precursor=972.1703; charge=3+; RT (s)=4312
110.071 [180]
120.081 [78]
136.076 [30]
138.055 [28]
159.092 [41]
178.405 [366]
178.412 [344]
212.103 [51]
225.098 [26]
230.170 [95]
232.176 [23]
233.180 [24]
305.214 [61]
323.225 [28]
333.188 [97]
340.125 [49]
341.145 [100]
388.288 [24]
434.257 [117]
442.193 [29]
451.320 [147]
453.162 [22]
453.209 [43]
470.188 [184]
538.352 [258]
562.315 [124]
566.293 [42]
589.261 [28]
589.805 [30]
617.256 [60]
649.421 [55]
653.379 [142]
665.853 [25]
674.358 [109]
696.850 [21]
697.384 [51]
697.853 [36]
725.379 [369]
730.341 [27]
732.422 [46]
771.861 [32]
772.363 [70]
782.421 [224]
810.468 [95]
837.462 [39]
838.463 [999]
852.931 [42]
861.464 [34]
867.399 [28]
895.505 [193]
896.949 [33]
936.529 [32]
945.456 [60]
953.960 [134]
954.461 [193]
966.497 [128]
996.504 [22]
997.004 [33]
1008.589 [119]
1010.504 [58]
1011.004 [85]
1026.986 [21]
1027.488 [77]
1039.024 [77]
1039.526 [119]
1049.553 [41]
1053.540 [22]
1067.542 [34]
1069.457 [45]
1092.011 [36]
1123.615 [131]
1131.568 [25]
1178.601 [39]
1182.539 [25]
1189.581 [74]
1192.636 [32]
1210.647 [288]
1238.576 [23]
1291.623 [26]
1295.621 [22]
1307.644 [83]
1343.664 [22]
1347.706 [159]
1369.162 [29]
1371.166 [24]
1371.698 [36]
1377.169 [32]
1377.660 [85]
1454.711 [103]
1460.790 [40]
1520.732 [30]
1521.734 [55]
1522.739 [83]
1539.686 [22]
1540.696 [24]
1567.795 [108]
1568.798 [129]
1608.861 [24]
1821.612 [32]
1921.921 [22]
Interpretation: (tmtpro)-EQYIPNEEFLHSDLLEDSK(tmtpro)
Estimated confidence: 0.99
Close rivals: none
PTMs: a TMTpro tag on the N-terminus and a TMTpro tag on K19; Formula: C118[13C]14H202N26[15N]4O43; Monoisotopic mass: 2913.4893 Da; Bond coverage: 17 of 18; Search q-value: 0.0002; Taxon: Homo sapiens; Observed mass: 2913.489 Da; Residues whose order the peaks leave open: P5-N6
Peak labels: b4 (838.463), b3 (725.379), y8 (1210.647), y2 (538.352), y4 (782.421), b13++ iso1 (954.461), y5 (895.505), int PNEE (470.188), imm(H) (110.071), y9 (1347.706), y1 (451.320), y3 (653.379), b13++ (953.960), y7 (1123.615), b10 iso1 (1568.798), p-NH3+++ (966.497), b2 (562.315), y6 (1008.589), y15++ iso1 (1039.526), b1 (434.257), y9++ (674.358), b10 (1567.795), b9 (1454.711), int PNE (341.145), a4 (810.468), b14++ iso1 (1011.004), b8 (1307.644), imm(F) (120.081), y15++ (1039.024), intact tag (305.214), b13-NH3++ (945.456), int PNEEF (617.256), b14++ (1010.504), a3 (697.384), int PN (212.103), int HSD (340.125), int LHSD (453.209), b11++ (852.931), b6 (1049.553), y10 (1460.790), b7 (1178.601), y8-H2O (1192.636), imm(Y) (136.076), int PNEEFL (730.341), int HS (225.098), b16++ (1131.568)

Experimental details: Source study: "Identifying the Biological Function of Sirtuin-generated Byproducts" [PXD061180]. The sample comes from Homo sapiens. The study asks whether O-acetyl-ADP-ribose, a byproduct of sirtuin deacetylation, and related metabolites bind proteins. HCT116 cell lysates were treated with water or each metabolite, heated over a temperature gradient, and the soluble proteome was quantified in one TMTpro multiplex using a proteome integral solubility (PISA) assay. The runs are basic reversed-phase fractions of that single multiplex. Sample details: strain: HCT116; material: cell lysate; extract: soluble fraction after 48-58 °C heat gradient; multiplexed treatments: water control, O-acetyl-ADP-ribose, ADP-ribose, nicotinamide, NAD, AMP (1 mM each). enzyme=trypsin. Spectra were acquired by HCD fragmentation; the instrument was Orbitrap Fusion Lumos.